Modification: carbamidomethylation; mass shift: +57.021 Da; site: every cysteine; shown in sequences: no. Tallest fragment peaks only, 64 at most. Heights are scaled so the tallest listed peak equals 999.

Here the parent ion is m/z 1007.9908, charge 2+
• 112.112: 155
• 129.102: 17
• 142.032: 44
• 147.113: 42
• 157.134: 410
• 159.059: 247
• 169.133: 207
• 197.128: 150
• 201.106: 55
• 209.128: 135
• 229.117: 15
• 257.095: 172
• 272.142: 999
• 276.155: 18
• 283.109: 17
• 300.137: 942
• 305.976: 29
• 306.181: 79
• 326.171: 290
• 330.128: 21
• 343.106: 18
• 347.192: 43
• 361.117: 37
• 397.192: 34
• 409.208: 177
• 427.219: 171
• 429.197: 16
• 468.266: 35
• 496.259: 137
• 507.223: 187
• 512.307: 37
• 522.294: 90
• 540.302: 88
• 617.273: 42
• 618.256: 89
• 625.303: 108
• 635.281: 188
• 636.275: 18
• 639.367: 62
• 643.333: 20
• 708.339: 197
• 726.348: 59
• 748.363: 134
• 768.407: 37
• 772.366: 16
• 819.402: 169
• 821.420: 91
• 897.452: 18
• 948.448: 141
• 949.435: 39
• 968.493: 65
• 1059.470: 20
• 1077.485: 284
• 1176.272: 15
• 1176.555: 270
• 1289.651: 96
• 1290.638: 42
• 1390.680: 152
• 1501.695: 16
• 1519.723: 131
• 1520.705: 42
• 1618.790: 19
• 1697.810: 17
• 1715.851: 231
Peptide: (+26)-ICPVETLVEEAIQCAEK, 85%
PTMs: an acetaldehyde adduct on the N-terminus; Calculated mass: 2013.9751 Da; Mass error: -4.0 ppm; Bond coverage: 15 of 16; Organism: Homo sapiens; Order taken from the database: I1-C2
Peak annotations:
272.142 a2+
300.137 b2+
326.171 int PVE
1077.485 y9+
1176.555 y10+
1715.851 y15+
169.133 int PV-CO
708.339 b6-H2O+
635.281 y5+
507.223 y4+
427.219 int PVET
819.402 y7+
112.112 a1+
1390.680 y12+
197.128 int PV
948.448 y8+
496.259 b4+
748.363 y6+
1519.723 y13+
625.303 b5+
1289.651 y11+
821.420 b7-H2O+
618.256 y5-NH3+
540.302 int PVETL
639.367 int PVETLV
726.348 b6+
347.192 y3+
617.273 y5-H2O+
147.113 y1+
361.117 int CAE
468.266 a4+
397.192 b3+
330.128 int EEA
1059.470 y9-H2O+
1618.790 y14+
276.155 y2+
343.106 int CAE-H2O
129.102 y1-H2O+
429.197 int VEEA
229.117 int VE

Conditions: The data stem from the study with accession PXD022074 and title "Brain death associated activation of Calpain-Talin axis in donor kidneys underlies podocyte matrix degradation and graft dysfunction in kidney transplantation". The analysed material came from Homo sapiens. Recorded for this sample: run type: fraction series; material: kidney cortex biopsy, pooled; fraction: gel slice 19. Proteolytic enzyme: trypsin. Data acquired on Q Exactive HF.